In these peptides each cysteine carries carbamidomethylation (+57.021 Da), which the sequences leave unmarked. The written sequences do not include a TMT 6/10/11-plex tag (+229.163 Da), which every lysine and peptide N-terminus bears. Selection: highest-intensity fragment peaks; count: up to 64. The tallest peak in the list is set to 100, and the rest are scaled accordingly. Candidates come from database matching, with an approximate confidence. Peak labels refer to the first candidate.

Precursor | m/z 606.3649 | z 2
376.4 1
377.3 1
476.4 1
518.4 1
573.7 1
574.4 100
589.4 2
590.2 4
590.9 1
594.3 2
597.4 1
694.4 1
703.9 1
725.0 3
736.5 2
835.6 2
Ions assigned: y1+ +K (376.4) | y3+ +AA (518.4) | y5+ +FA (736.5) | b4+ (694.4)
Best candidate: M[Oxidation]VFAAAK, 90%
Modified residues: oxidation on M1; Share of listed intensity explained: 5%; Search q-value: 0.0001; Protein: E3 ubiquitin-protein ligase RNF213 (RNF213, Q63HN8); Stretches of unproven order: M1-V2, F3-A4

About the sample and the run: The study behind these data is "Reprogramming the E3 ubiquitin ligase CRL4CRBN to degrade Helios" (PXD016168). The sample was prepared from Homo sapiens. Sample details: run type: fraction series; strain: Jurkat; material: cells; health: T-cell acute lymphoblastic leukemia cell line; time: 4 hours; tmt channels: vehicle (DMSO) x3, ALV1 1 µM, ALV2 1 µM; fraction: 14. The proteins were cleaved with trypsin. The peptide ions were fragmented by CID; the mass spectrometer was Orbitrap Fusion Lumos. Low-resolution MS/MS; allow 0.5 m/z on fragment masses.